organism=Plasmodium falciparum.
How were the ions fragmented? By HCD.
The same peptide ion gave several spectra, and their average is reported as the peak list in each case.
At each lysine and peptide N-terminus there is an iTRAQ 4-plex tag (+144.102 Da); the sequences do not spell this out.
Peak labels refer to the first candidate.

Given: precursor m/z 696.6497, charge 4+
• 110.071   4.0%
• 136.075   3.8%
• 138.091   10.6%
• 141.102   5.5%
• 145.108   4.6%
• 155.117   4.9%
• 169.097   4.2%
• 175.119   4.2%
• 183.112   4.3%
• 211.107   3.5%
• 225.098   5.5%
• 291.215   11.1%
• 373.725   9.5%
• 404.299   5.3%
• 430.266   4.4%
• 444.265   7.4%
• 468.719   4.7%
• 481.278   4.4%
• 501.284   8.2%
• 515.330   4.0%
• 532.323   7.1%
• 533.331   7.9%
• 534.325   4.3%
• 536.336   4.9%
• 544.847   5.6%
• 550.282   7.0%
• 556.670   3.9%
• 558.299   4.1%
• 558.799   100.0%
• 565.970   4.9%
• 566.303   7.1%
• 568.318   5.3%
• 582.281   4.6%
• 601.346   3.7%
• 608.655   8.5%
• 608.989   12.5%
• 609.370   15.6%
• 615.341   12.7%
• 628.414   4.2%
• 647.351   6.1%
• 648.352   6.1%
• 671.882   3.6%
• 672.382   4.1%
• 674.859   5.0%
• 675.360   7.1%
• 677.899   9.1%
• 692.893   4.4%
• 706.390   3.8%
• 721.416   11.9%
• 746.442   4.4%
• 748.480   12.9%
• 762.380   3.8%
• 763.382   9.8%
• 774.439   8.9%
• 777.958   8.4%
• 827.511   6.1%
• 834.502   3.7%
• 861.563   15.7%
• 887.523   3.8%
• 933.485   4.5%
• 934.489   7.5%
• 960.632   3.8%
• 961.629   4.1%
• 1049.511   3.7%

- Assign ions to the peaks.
  H immonium 110.07, Y immonium 136.08, cleaved tag 145.11, y1 175.12, internal-SH 225.10, b6^2+ 444.27, y11^3+ 481.28, b7^2+ 501.28, a3 533.33, a3 isotope 534.33, y8-17^2+ 536.34, y8^2+ 544.85, b8-17^2+ 550.28, y13^3+ 556.67, b8^2+ 558.80, b13^3+ 565.97, b13^3+ isotope 566.30, b14^3+ 608.66, b14^3+ isotope 608.99, y9^2+ 609.37, b9^2+ 615.34, b10^2+ 671.88, b10^2+ isotope 672.38, y10^2+ 677.90, b11-18^2+ 706.39, y11^2+ 721.42, a5 746.44, y5 748.48, b5 774.44, y12^2+ 777.96, y13^2+ 834.50, y6 861.56, b6 887.52, y7 960.63, y7 isotope 961.63

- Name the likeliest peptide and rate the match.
  * YRPNVLNDIISHEQVISTIKR, probability 99%

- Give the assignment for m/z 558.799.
  What appears at m/z 558.799 is b8^2+, namely the first 8 residues (YRPNVLND), charge 2+.

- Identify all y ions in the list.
  y1, y5, y6, y7, y8, y9, y10, y11, y12 and y13.